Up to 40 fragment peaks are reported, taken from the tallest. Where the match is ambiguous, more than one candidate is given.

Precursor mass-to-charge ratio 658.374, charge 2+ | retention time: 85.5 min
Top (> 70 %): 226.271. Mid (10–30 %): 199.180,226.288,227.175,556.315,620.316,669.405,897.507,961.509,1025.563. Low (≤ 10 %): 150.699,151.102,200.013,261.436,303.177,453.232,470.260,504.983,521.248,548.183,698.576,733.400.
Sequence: LLQDLLVQAM[+15.9949]R
ID confidence: 99%
Modified residues: oxidation on M10 | Formula: C57H102N16O17S | Calculated monoisotopic mass: 1314.7330 Da | Bonds covered: 6 of 10 | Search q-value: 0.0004 | Source protein: Uncharacterized protein (CHLRE_17g734500v5, A8IW47) | Location: 113-123 | Measured neutral mass: 1314.733 Da
Matched peaks:
- a_2, 199.18
- b_2, 227.18
- b_4-NH3, 453.23
- b_4, 470.26
- y_4, 521.25
- y_5-CH4SO, 556.32
- y_5, 620.32
- y_6-CH4SO, 669.41
- y_6, 733.40
- y_8-CH4SO, 897.51
- y_8, 961.51
- y_9-CH4SO, 1025.56

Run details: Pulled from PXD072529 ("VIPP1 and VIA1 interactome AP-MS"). Species in the dataset: Synechocystis sp. PCC 6803 and Chlamydomonas reinhardtii. Proteolytic enzyme: trypsin. The peptide ions were fragmented by HCD.